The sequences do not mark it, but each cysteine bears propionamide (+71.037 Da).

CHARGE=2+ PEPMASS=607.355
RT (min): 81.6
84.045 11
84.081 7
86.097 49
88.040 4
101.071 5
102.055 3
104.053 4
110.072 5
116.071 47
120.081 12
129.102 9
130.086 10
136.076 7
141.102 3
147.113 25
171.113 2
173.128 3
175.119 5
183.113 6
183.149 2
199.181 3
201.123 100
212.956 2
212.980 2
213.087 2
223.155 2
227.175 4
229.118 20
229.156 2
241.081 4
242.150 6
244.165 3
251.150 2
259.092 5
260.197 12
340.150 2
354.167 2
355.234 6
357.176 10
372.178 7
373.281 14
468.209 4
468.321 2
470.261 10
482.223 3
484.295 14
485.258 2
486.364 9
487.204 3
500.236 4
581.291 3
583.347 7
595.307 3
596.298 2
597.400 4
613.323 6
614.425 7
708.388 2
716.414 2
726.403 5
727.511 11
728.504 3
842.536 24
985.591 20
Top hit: DLE(me)DLQILIK
Reliability: very likely
Modifications: methylation on E3; Monoisotopic mass: 1212.6966 Da; Bonds covered: 8 of 9; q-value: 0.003; Source protein: Aconitate hydratase, mitochondrial (ACO2, P20004); Organism: Bos taurus; Neutral mass: 1212.695 Da; Stretches of unproven order: D1-L2
Identified fragments:
y(1) 147.113
y(2) 260.197
y(3) 373.281
y(4) 486.364
y(5) 614.425
y(6) 727.511
y(7) 842.536
y(8) 985.591
b(2) 229.118
b(3) 372.178
b(4) 487.204
y(1)-H2O 129.102
y(1)-NH3 130.086
y(5)-NH3 597.400
y(8)-H2O 2+ 484.295
b(3)-H2O 354.167
a(1) 88.040
a(2) 201.123
internal-IL-CO 199.181
internal-IL 227.175
internal-E(me)D-H2O 241.081
internal-LQ 242.150
internal-E(me)D 259.092
internal-LQI 355.234
internal-DLQ 357.176
internal-LQIL 468.321
internal-DLQI 470.261
internal-LE(me)DL 485.258
internal-E(me)DLQ 500.236
immonium Q-NH3 84.045
immonium K-NH3 84.081
immonium L/I 86.097
immonium Q 101.071

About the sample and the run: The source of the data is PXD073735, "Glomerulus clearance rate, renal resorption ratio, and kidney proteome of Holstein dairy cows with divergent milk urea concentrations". This one is from Bos taurus. Sample conditions: strain: German Holstein; material: kidney cortex and medulla; medium: total mixed ration, 15% crude protein. Proteolysis was carried out with trypsin. For these measurements the instrument was Q Exactive HF.